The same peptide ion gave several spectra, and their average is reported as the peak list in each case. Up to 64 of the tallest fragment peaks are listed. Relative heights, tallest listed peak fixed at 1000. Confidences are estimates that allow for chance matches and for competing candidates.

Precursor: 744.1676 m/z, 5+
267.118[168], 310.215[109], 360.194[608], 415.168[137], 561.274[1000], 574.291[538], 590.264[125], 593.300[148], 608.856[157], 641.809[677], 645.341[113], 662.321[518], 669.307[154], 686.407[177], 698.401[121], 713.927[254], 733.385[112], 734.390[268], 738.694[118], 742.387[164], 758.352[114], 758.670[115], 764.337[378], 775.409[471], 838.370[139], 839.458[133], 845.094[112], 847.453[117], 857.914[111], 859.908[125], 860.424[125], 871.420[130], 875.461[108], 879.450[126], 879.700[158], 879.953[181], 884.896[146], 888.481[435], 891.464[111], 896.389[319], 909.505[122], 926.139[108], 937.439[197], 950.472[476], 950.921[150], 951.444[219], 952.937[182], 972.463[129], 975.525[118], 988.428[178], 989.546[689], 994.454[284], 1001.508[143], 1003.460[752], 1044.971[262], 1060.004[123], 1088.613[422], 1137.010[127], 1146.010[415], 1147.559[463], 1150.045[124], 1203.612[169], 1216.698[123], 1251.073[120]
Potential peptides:
#1 SDSTWHGFKNIDNEHMYLDPIKVTLLTPGMEK (confidence 0.90)
Modified residues: none
Formula: C166H254N42O51S2
Taxon: Escherichia coli
What each peak is: 415.168 -> PGME internal, 561.274 -> y5+, 590.264 -> b15+++, 608.856 -> y11++, 662.321 -> y6+, 713.927 -> y13++, 764.337 -> b19+++, 775.409 -> y7+, 884.896 -> b15++, 888.481 -> y8+, 909.505 -> y16++, 989.546 -> y9+, 1088.613 -> y10+, 1137.010 -> b19-H2O++, 1146.010 -> b19++, 1216.698 -> y11+, 1251.073 -> b21++

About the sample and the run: The sample comes from Escherichia coli. Fragmentation = HCD.